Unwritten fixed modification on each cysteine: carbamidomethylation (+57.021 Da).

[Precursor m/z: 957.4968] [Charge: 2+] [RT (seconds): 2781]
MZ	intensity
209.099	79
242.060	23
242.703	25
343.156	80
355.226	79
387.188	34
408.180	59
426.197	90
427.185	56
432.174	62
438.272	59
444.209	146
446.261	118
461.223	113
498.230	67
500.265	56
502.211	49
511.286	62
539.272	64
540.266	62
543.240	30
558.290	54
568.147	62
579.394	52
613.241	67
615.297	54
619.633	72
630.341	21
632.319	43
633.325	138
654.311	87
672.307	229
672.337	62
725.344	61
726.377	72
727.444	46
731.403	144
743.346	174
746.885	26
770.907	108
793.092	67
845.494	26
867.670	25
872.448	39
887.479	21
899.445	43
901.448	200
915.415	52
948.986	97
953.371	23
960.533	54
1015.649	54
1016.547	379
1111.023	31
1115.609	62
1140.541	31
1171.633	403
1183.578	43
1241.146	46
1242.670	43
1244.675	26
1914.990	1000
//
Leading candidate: LQDSLDAGVGNLVDADLAK
ID confidence: good, 90%
Calculated mass: 1912.9742 Da
Fragment ions: internal-SLDA = 387.19 | b4-H2O = 426.20 | b4-NH3 = 427.19 | b4 = 444.21 | y4 = 446.26 | y5-NH3 = 500.27 | b5-H2O = 539.27 | b5-NH3 = 540.27 | y6-NH3 = 615.30 | y6 = 632.32 | b6-H2O = 654.31 | b6 = 672.31 | b7-H2O = 725.34 | y7 = 731.40 | b7 = 743.35 | y16-NH3(2+) = 770.91 | b9 = 899.45 | precursor-NH3(2+) = 948.99 | y12 = 1171.63 | b12 = 1183.58 | y13 = 1242.67

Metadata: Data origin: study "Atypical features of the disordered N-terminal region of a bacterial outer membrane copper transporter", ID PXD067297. organism=Caulobacter vibrioides NA1000. Proteolysis was carried out with trypsin. MS used: timsTOF Pro.